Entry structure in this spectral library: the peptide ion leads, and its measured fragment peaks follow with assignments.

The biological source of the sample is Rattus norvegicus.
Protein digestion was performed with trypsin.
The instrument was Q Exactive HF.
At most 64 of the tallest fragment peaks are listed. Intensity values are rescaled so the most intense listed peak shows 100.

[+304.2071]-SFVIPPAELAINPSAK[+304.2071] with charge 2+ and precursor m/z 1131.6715
136.076 ; intensité 1 / 138.055 ; intensité 4 / 204.087 ; intensité 3 / 230.170 ; intensité 4 / 232.177 ; intensité 1 / 233.180 ; intensité 3 / 266.150 ; intensité 2 = internal PPA / 305.214 ; intensité 4 = cleaved tag / 323.225 ; intensité 2 / 388.289 ; intensité 2 /
392.246 ; intensité 10 = b1+ / 395.192 ; intensité 6 = internal PPAE / 451.320 ; intensité 12 = y1+ / 480.282 ; intensité 2 / 482.260 ; intensité 2 = internal PAELA / 508.276 ; intensité 5 = internal PPAEL / 511.320 ; intensité 4 = a2+ / 521.304 ; intensité 2 = b2-H2O+ / 522.357 ; intensité 6 = y2+ / 539.315 ; intensité 24 = b2+ /
551.318 ; intensité 2 / 579.313 ; intensité 10 = internal PPAELA / 609.388 ; intensité 2 = y3+ / 610.388 ; intensité 15 = a3+ / 637.391 ; intensité 2 / 638.383 ; intensité 79 = b3+ / 664.403 ; intensité 3 / 688.431 ; intensité 2 = y4-H2O+ / 692.398 ; intensité 12 / 706.441 ; intensité 55 = y4+ /
723.472 ; intensité 11 = a4+ / 750.466 ; intensité 2 / 751.467 ; intensité 100 = b4+ / 761.415 ; intensité 1 / 778.445 ; intensité 2 / 789.413 ; intensité 2 / 803.459 ; intensité 2 = y5-NH3+ / 806.440 ; intensité 15 / 820.484 ; intensité 28 = y5+ / 848.521 ; intensité 3 = b5+ /
933.568 ; intensité 8 = y6+ / 990.523 ; intensité 2 / 1004.606 ; intensité 8 = y7+ / 1061.561 ; intensité 2 / 1079.707 ; intensité 1 / 1117.690 ; intensité 4 = y8+ / 1145.652 ; intensité 3 = b8+ / 1246.734 ; intensité 3 = y9+ / 1258.735 ; intensité 3 = b9+ / 1282.712 ; intensité 1 /
1317.771 ; intensité 2 = y10+ / 1329.775 ; intensité 3 = b10+ / 1337.728 ; intensité 1 / 1351.741 ; intensité 5 / 1354.751 ; intensité 7 / 1414.823 ; intensité 7 = y11+ / 1442.861 ; intensité 2 = b11+ / 1493.857 ; intensité 7 = y12-H2O+ / 1511.875 ; intensité 75 = y12+ / 1556.900 ; intensité 3 = b12+ /
1624.959 ; intensité 3 = y13+ / 2102.200 ; intensité 3 / 2106.215 ; intensité 2 / 2262.336 ; intensité 10 = prec+
How sure: almost certain

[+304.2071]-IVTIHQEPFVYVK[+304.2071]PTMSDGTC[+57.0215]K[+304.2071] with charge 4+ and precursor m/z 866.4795
110.071 ; intensité 67 = immonium H / 217.133 ; intensité 6 = internal PF-CO / 230.170 ; intensité 7 / 233.180 ; intensité 6 / 245.128 ; intensité 10 = internal PF / 258.108 ; intensité 5 = internal QE / 266.125 ; intensité 9 = internal HQ / 305.214 ; intensité 12 = cleaved tag / 344.197 ; intensité 9 = internal PFV / 377.157 ; intensité 4 = internal HQE-H2O /
388.288 ; intensité 12 / 395.167 ; intensité 7 = internal HQE / 418.298 ; intensité 13 = b1+ / 451.320 ; intensité 10 = y1+ / 461.304 ; intensité 4 / 507.259 ; intensité 6 = internal PFVY / 517.367 ; intensité 13 = b2+ / 532.378 ; intensité 5 = internal VK[+304.2071] / 560.373 ; intensité 4 / 600.404 ; intensité 11 = b3-H2O+ /
618.415 ; intensité 43 = b3+ / 695.441 ; intensité 12 = internal YVK[+304.2071] / 703.504 ; intensité 8 = a4+ / 713.488 ; intensité 22 = b4-H2O+ / 721.432 ; intensité 7 / 731.499 ; intensité 71 = b4+ / 769.420 ; intensité 28 = y4+ / 794.510 ; intensité 6 = internal VYVK[+304.2071] / 840.562 ; intensité 10 = a5+ / 868.557 ; intensité 58 = b5+ /
884.447 ; intensité 7 = y5+ / 885.583 ; intensité 27 / 964.515 ; intensité 6 / 968.621 ; intensité 9 = a6+ / 971.478 ; intensité 13 = y6+ / 996.616 ; intensité 65 = b6+ / 1038.631 ; intensité 28 = internal PFVYVK[+304.2071] / 1097.664 ; intensité 14 = a7+ / 1102.517 ; intensité 5 = y7+ / 1108.633 ; intensité 6 = b7-NH3+ /
1125.658 ; intensité 100 = b7+ / 1143.492 ; intensité 5 / 1167.674 ; intensité 4 / 1221.702 ; intensité 21 / 1282.609 ; intensité 5 = y9-H2O+ / 1300.619 ; intensité 60 = y9+ / 1341.785 ; intensité 11 = a9+ / 1369.781 ; intensité 21 = b9+ / 1439.851 ; intensité 6 / 1468.849 ; intensité 20 = b10+ /
1631.912 ; intensité 13 = b11+ / 1732.921 ; intensité 40 = y10+ / 1831.990 ; intensité 18 = y11+ / 1995.053 ; intensité 34 = y12+ / 2094.121 ; intensité 14 = y13+ / 2163.284 ; intensité 14 = b13+ / 2241.188 ; intensité 7 = y14+ / 2338.242 ; intensité 51 = y15+ / 2467.285 ; intensité 6 = y16+ / 2732.404 ; intensité 5 = y18+ /
3284.739 ; intensité 7 / 3301.759 ; intensité 13 / 3305.769 ; intensité 10 / 3444.871 ; intensité 10
How sure: almost certain

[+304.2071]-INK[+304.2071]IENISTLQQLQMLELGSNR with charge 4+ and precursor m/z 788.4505
110.071 ; intensité 5 / 120.081 ; intensité 5 / 138.055 ; intensité 10 / 175.119 ; intensité 14 = y1+ / 204.086 ; intensité 6 / 230.170 ; intensité 6 / 232.140 ; intensité 11 / 240.098 ; intensité 5 / 242.150 ; intensité 10 = internal LQ / 243.134 ; intensité 5 = internal IE /
257.124 ; intensité 5 = internal QQ / 305.214 ; intensité 8 = cleaved tag / 353.182 ; intensité 5 / 370.208 ; intensité 5 = internal LQQ / 376.194 ; intensité 5 = y3+ / 390.303 ; intensité 5 = a1+ / 418.298 ; intensité 16 = b1+ / 433.215 ; intensité 19 = y4+ / 546.299 ; intensité 24 = y5+ / 573.335 ; intensité 7 /
675.342 ; intensité 24 = y6+ / 775.452 ; intensité 12 / 801.446 ; intensité 22 / 874.520 ; intensité 5 / 916.472 ; intensité 6 / 919.466 ; intensité 34 = y8+ / 964.643 ; intensité 32 = b3+ / 1003.563 ; intensité 11 / 1029.515 ; intensité 6 = y9-H2O+ / 1030.499 ; intensité 11 = y9-NH3+ /
1045.516 ; intensité 5 / 1047.525 ; intensité 35 = y9+ / 1049.732 ; intensité 5 = a4+ / 1077.727 ; intensité 38 = b4+ / 1102.630 ; intensité 7 / 1158.599 ; intensité 10 / 1160.602 ; intensité 19 = y10+ / 1162.692 ; intensité 5 / 1206.770 ; intensité 44 = b5+ / 1270.653 ; intensité 6 = y11-H2O+ /
1275.771 ; intensité 5 / 1288.667 ; intensité 10 = y11+ / 1291.815 ; intensité 8 / 1320.813 ; intensité 100 = b6+ / 1397.727 ; intensité 6 / 1400.737 ; intensité 8 / 1405.902 ; intensité 15 = a7+ / 1414.751 ; intensité 57 / 1418.765 ; intensité 68 / 1433.896 ; intensité 57 = b7+ /
1502.917 ; intensité 25 = b8-H2O+ / 1520.929 ; intensité 35 = b8+ / 1559.940 ; intensité 5 / 1575.888 ; intensité 99 = prec++ / 1577.954 ; intensité 6 / 1585.953 ; intensité 16 / 1593.981 ; intensité 6 = a9+ / 1603.966 ; intensité 62 = b9-H2O+ / 1621.976 ; intensité 27 = b9+ / 1717.048 ; intensité 18 = b10-H2O+ /
1735.060 ; intensité 14 = b10+ / 1752.088 ; intensité 5 / 1863.118 ; intensité 16 = b11+ / 1991.178 ; intensité 7 = b12+
How sure: almost certain